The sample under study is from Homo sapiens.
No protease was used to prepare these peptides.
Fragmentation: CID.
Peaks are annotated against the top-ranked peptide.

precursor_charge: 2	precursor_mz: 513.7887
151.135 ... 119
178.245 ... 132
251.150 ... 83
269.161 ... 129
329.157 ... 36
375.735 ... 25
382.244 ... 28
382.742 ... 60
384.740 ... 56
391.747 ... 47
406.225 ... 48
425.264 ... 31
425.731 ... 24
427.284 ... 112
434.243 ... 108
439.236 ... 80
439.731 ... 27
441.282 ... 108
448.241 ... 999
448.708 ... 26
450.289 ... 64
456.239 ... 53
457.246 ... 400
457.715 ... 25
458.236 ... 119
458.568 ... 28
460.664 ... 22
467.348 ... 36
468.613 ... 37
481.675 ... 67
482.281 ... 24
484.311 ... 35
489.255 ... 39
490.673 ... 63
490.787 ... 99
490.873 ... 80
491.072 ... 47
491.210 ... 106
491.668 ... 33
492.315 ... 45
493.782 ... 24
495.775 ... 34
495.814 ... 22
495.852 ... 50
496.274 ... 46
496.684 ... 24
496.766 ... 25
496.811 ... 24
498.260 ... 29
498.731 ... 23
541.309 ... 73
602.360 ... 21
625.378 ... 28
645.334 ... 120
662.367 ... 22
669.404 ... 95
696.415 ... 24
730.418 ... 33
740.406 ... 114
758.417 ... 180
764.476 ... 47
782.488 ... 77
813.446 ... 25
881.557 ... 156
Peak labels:
  269.161 y2 +HL
  382.244 y3 +L
  813.446 y7
  329.157 b3 +GRD
  645.334 b6 +STK
  758.417 b7 +L
  448.241 b8 2+ +H
  251.150 y2-H2O
  740.406 b7-H2O
  439.236 b8-H2O 2+
  439.731 b8-NH3 2+
  730.418 a7
Possible identities: {"GRDSTKLHL": "firm, 99%"}
Mods: none
Monoisotopic mass: 1025.5618 Da
Precursor error: +1.0 ppm
Intensity explained: 37%
Backbone bonds with an ion: 5 of 8
Protein: 5-azacytidine-induced protein 2 (AZI2, Q9H6S1)
Neutral mass: 1025.563 Da